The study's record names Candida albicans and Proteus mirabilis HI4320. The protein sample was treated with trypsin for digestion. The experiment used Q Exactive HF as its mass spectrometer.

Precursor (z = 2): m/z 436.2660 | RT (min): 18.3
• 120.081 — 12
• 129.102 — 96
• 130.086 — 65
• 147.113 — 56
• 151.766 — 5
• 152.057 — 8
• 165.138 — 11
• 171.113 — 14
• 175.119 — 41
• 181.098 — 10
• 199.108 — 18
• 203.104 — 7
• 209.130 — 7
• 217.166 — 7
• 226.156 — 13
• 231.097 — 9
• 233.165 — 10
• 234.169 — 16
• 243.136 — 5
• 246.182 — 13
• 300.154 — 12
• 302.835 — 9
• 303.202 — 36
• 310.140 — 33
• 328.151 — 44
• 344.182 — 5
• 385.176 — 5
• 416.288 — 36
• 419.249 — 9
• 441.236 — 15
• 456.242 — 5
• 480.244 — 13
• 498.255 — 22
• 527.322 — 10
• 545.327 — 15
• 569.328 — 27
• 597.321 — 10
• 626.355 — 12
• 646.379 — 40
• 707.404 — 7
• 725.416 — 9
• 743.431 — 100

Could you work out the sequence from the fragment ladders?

The 2+ precursor at m/z 436.2660 corresponds to a neutral mass of 870.517 Da.

y series | from C-terminus | start H2O + H+ (19.018):
y1 147.113: +128.095 = K
y2 246.182: +99.069 = V
y3 303.202: +57.020 = G
y4 416.288: +113.086 = L/I
y5 545.327: +129.039 = E
y6 646.379: +101.052 = T
y7 743.431: +97.052 = P
What is left from the last y ion to MH+: 128.09 = K

In the b series, reading runs from the N-terminus and begins at a proton (1.007):
b2 226.156: +225.149 = a gap that fits K + P (order open)
b4 456.242: +230.086 = a gap that fits E + T (order open)
b5 569.328: +113.086 = L/I
b6 626.355: +57.027 = G
b7 725.416: +99.061 = V
Delta mass, final b ion to full peptide (MH+ minus water): 128.10 = K

Result: KPTELGVK, 870.517 Da (calculated). The mass differences alone cannot distinguish L from I.

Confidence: 99%
What each peak is: 147.113 [y1]; 246.182 [y2]; 303.202 [y3]; 416.288 [y4]; 545.327 [y5]; 646.379 [y6]; 743.431 [y7]; 226.156 [b2]; 456.242 [b4]; 569.328 [b5]; 626.355 [b6]; 725.416 [b7]; 129.102 [y1-H2O]; 130.086 [y1-NH3]; 527.322 [y5-H2O]; 209.130 [b2-NH3]; 707.404 [b7-H2O]; 171.113 [int LG]; 181.098 [int PT-H2O]; 199.108 [int PT]; 203.104 [int TE-CO]; 231.097 [int TE]; 243.136 [int EL]; 300.154 [int ELG]; 310.140 [int PTE-H2O]; 328.151 [int PTE]; 344.182 [int TEL]; 441.236 [int PTEL]; 498.255 [int PTELG]; 597.321 [int PTELGV]